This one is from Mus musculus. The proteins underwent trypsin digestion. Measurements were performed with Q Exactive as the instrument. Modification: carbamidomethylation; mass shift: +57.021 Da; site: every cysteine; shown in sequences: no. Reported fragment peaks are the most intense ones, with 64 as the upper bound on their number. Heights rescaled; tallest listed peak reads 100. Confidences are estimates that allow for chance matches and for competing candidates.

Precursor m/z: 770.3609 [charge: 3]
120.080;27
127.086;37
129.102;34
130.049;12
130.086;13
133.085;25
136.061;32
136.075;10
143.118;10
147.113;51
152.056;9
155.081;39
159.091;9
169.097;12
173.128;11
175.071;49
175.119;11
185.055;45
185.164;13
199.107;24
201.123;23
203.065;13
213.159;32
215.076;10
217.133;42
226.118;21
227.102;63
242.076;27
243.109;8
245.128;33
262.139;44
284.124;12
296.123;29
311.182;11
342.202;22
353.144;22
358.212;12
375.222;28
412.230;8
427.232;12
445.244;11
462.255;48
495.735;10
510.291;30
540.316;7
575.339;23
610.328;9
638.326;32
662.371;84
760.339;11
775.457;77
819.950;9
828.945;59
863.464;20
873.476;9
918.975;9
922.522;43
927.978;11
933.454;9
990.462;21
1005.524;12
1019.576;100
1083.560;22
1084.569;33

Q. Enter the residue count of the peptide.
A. Number of residues: 21.

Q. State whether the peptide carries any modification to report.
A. Yes (phosphorylation on S6).

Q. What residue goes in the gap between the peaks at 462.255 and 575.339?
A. They sit 113.084 apart, and that matches leucine or isoleucine (L/I) (residue mass 113.084).

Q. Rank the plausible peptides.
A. DSGPES[+79.9663]PGRTPEPFLSLSLDK
Estimated probability: 95%
Other candidates: DSGPESPGRT[+79.9663]PEPFLSLSLDK (5%)
Too few site-determining ions to place the modification firmly.

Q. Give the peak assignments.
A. 147.113 y1, 262.139 y2, 375.222 y3, 462.255 y4, 575.339 y5, 662.371 y6, 775.457 y7, 922.522 y8, 1019.576 y9, 510.291 y9²⁺, 828.945 y15²⁺, 203.065 b2, 129.102 y1-H2O, 130.086 y1-NH3, 819.950 y15-H2O²⁺, 863.464 y16-H3PO4²⁺, 927.978 y17-H3PO4²⁺, 185.055 b2-H2O, 242.076 b3-H2O, 175.071 a2, 127.086 internal GP-CO, 155.081 internal GP, 173.128 internal LS-CO, 199.107 internal TP, 201.123 internal LS, 217.133 internal PF-CO, 227.102 internal PE, 245.128 internal PF, 284.124 internal GPE, 311.182 internal PGR, 358.212 internal PFL, 412.230 internal PGRT, 445.244 internal PFLS, 638.326 internal PGRTPE, 120.080 imm. F

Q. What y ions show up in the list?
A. y1, y2, y3, y4, y5, y6, y7, y8, y9 and y15.

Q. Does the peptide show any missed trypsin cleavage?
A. n = 1; after R9.